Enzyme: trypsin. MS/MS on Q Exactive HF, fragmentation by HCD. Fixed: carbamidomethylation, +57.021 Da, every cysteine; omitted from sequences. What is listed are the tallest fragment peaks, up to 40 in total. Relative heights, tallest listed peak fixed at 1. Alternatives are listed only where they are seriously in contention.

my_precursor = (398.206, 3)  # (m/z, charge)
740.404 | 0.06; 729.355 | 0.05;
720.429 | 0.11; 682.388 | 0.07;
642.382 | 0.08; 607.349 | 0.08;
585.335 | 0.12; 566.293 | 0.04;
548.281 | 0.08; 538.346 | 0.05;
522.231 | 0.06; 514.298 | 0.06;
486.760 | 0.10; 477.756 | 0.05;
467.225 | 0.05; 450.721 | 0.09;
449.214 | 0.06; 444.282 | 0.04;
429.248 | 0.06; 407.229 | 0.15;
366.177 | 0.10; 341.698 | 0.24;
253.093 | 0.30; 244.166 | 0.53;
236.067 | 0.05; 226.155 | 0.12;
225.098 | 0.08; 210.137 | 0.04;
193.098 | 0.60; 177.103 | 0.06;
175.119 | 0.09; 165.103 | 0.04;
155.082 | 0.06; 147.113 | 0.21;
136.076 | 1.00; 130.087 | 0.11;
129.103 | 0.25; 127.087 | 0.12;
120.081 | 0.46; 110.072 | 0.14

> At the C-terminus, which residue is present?
Lysine, written K.

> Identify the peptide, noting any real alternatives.
GYDHLTVYPK
Certainty: 0.99

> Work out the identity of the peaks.
136.076 → imm. Y
193.098 → a2
244.166 → y2
253.093 → int DH
129.103 → y1-H2O
147.113 → y1
407.229 → y3
110.072 → imm. H
226.155 → y2-H2O
130.087 → y1-NH3
720.429 → y6
366.177 → int DHL
486.760 → y8^2
225.098 → int DH-CO
607.349 → y5
429.248 → y7^2
467.225 → int DHLT
477.756 → y8-H2O^2

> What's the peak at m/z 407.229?
m/z 407.229 is assigned as y3, that is, the last 3 residues (YPK), charge 1+.

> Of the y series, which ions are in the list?
y1, y2, y3, y5, y6, y7 and y8.